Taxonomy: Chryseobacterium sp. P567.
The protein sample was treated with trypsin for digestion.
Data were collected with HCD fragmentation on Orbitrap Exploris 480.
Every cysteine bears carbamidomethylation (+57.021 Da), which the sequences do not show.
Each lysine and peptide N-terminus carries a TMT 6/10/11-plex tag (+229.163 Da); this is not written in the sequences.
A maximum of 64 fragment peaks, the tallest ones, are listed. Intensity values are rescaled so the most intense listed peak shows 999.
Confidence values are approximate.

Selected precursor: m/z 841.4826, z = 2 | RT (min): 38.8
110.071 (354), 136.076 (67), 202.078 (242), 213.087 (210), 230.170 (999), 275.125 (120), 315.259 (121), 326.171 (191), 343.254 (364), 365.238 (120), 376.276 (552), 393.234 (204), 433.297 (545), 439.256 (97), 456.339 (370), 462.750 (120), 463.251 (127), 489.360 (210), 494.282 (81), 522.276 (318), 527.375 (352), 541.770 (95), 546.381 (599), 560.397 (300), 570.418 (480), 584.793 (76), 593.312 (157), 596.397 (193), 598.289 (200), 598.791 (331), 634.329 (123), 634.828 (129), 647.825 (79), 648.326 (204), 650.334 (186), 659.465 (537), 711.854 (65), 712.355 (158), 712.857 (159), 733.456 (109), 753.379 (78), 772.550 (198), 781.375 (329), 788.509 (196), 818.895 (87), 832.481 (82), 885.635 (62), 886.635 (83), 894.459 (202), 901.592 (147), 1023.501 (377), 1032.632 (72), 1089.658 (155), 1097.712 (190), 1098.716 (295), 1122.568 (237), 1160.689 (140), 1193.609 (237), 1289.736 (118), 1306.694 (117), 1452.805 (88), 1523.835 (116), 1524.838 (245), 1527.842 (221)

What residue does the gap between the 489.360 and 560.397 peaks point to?
Subtraction gives 71.037, which matches the residue mass of alanine (A) (71.037).

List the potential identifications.
YEAGMIEVALK [0.99]

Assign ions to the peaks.
136.076 -> immonium Y, 230.170 -> cleaved tag, 365.238 -> a1, 376.276 -> y1, 393.234 -> b1, 489.360 -> y2, 494.282 -> a2, 522.276 -> b2, 560.397 -> y3, 593.312 -> b3, 650.334 -> b4, 659.465 -> y4, 753.379 -> a5, 781.375 -> b5, 788.509 -> y5, 832.481 -> parent-H2O++, 894.459 -> b6, 901.592 -> y6, 1023.501 -> b7, 1032.632 -> y7, 1089.658 -> y8, 1122.568 -> b8, 1160.689 -> y9, 1193.609 -> b9, 1289.736 -> y10, 1306.694 -> b10

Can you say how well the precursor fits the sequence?
-1.2 ppm, based on a calculated m/z of 841.4836.

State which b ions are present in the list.
b1, b2, b3, b4, b5, b6, b7, b8, b9 and b10.

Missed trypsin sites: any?
Count: 0.